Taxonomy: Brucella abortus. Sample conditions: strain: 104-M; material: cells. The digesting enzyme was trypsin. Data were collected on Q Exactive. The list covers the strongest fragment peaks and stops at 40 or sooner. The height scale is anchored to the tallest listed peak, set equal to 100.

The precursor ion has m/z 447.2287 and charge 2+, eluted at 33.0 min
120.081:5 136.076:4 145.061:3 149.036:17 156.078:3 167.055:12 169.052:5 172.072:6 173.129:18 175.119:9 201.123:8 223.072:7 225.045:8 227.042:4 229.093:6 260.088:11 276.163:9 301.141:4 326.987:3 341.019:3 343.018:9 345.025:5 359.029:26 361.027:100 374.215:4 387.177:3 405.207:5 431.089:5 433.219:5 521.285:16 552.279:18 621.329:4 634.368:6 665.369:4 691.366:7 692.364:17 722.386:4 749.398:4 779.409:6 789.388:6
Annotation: {"175.119": "y1 +R", "374.215": "y3 +QA", "521.285": "y4 +F", "634.368": "y5 +I", "749.398": "y6 +D", "145.061": "b2 +SG", "260.088": "b3 +D", "789.388": "y7-NH3", "120.081": "immonium F"}
Rank 1: SGDIFQAR (99%)
Formula: C38H60N12O13; Calculated monoisotopic mass: 892.4403 Da; Precursor error: +2.9 ppm; Intensity explained: 16%; Bonds covered: 5 of 7; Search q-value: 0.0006; Precursor neutral mass: 892.443 Da; Cleavage: one end was not made by the enzyme